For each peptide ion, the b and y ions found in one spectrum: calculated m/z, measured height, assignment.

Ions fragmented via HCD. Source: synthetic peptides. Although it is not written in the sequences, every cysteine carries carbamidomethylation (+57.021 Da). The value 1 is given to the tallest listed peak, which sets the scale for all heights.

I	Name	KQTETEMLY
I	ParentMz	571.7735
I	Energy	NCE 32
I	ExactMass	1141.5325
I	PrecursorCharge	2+
#mz,RelativeIntensity,label
182.081,0.957,y1
257.161,0.049,b2
294.653,0.007,b5 2+
295.165,0.303,y2
358.208,0.037,b3
359.174,0.018,b6 2+
426.206,0.007,y3
487.251,0.069,b4
588.299,0.092,b5
717.341,0.805,b6
848.382,1.000,b7
961.466,0.277,b8

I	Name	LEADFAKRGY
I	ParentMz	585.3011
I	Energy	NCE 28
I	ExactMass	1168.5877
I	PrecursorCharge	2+
#mz,RelativeIntensity,label
182.081,0.180,y1
243.134,0.646,b2
314.171,0.099,b3
371.206,0.129,y6 2+
395.204,0.120,y3
428.719,0.125,y7 2+
429.198,0.131,b4
464.238,0.979,y8 2+
466.253,0.077,b8 2+
523.299,0.178,y4
528.759,0.579,y9 2+
594.336,0.320,y5
647.304,0.023,b6
741.404,0.437,y6
856.431,0.395,y7
927.468,1.000,y8
1056.511,0.156,y9

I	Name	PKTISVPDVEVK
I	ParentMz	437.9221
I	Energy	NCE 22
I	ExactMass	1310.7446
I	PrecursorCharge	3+
#mz,RelativeIntensity,label
147.113,0.009,y1
226.155,0.016,b2
237.650,0.001,y4 2+
246.181,0.051,y2
264.163,0.004,b5 2+
313.697,0.111,b6 2+
327.203,0.005,b3
343.690,1.000,y6 2+
362.224,0.003,b7 2+
375.224,0.008,y3
393.224,0.018,y7 2+
419.737,0.008,b8 2+
440.287,0.009,b4
469.271,0.003,b9 2+
474.292,0.044,y4
527.319,0.045,b5
533.793,0.011,b10 2+
589.319,0.068,y5
607.853,0.004,y11 2+
626.387,0.228,b6
686.372,0.575,y6
785.440,0.005,y7
838.467,0.002,b8
872.472,0.003,y8

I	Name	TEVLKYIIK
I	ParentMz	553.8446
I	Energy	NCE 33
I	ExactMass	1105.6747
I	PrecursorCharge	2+
#mz,RelativeIntensity,label
147.113,1.000,y1
231.098,0.962,b2
260.197,0.312,y2
330.166,0.297,b3
424.250,0.074,b7 2+
438.799,0.348,y7 2+
503.321,0.123,y8 2+
536.344,0.178,y4
664.439,0.187,y5
734.408,0.198,b6
777.523,0.448,y6
847.492,0.206,b7
876.592,0.533,y7

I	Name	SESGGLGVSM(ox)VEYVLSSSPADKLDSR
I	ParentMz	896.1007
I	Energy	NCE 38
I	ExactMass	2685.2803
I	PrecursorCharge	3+
#mz,RelativeIntensity,label
175.119,0.147,y1
217.082,0.388,b2
262.151,1.000,y2
304.114,0.053,b3
361.135,0.016,b4
377.178,0.090,y3
418.157,0.062,b5
451.241,0.074,y8 2+
490.262,0.101,y4
494.757,0.020,y9 2+
531.241,0.030,b6
538.273,0.014,y10 2+
581.789,0.013,y11 2+
618.357,0.512,y5
638.331,0.022,y12 2+
687.331,0.033,b8
733.384,0.055,y6
769.396,0.025,y14 2+
804.421,0.043,y7
883.452,0.023,y16 2+
901.474,0.270,y8
988.506,0.119,y9
1075.538,0.151,y10
1162.570,0.271,y11
1163.583,0.348,y22 2+
1275.654,0.232,y12
1374.722,0.083,y13
1537.786,0.049,y14
1666.828,0.018,y15

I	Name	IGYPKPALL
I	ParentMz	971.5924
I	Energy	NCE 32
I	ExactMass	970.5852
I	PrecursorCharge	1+
#mz,RelativeIntensity,label
245.186,0.133,y2
334.176,0.213,b3
413.276,1.000,y4
431.229,0.171,b4
541.371,0.122,y5
559.324,0.159,b5
638.424,0.857,y6
656.377,0.074,b6
727.414,0.188,b7
801.487,0.175,y7
840.498,0.293,b8
858.508,0.132,y8

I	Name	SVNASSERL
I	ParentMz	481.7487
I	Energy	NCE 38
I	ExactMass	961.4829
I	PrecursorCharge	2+
#mz,RelativeIntensity,label
132.102,0.013,y1
187.108,0.293,b2
288.203,0.131,y2
296.158,0.005,y5 2+
301.151,0.124,b3
372.188,0.028,b4
417.246,0.063,y3
504.278,0.215,y4
591.310,0.582,y5
662.347,0.378,y6
776.390,1.000,y7
875.458,0.005,y8

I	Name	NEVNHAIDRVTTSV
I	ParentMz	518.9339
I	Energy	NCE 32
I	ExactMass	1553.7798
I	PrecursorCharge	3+
#mz,RelativeIntensity,label
118.086,1.000,y1
205.118,0.783,y2
244.093,0.579,b2
297.635,0.026,b5 2+
306.166,0.033,y3
343.161,0.179,b3
457.204,0.027,b4
525.260,0.162,b9 2+
549.799,0.370,y10 2+
574.794,0.088,b10 2+
594.263,0.108,b5
606.820,0.305,y11 2+
625.318,0.190,b11 2+
656.354,0.311,y12 2+
662.383,0.113,y6
665.300,0.047,b6
675.842,0.288,b12 2+
719.358,0.110,b13 2+
720.876,0.168,y13 2+
777.410,0.355,y7
890.494,0.604,y8
961.531,0.589,y9
1098.590,0.114,y10

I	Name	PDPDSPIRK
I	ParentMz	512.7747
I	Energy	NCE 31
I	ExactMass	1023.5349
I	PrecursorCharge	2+
#mz,RelativeIntensity,label
147.113,0.012,y1
213.087,0.520,b2
300.695,0.027,y5 2+
303.214,0.010,y2
310.140,0.005,b3
358.208,0.008,y6 2+
406.735,1.000,y7 2+
416.298,0.006,y3
425.167,0.026,b4
439.722,0.005,b8 2+
464.248,0.108,y8 2+
512.199,0.013,b5
513.351,0.194,y4
600.383,0.342,y5
715.410,0.123,y6
812.462,0.810,y7
878.437,0.006,b8
927.489,0.110,y8

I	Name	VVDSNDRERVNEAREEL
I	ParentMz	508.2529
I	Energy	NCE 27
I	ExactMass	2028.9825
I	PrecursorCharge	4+
#mz,RelativeIntensity,label
132.102,0.009,y1
199.144,0.045,b2
314.171,0.002,b3
467.580,0.022,y11 3+
505.922,0.001,y12 3+
543.936,0.003,y13 3+
558.294,0.004,y9 2+
572.947,0.102,y14 3+
611.289,1.000,y15 3+
617.325,0.005,y5
633.637,0.001,b16 3+
644.312,0.617,y16 3+
746.368,0.002,y6
860.411,0.001,y7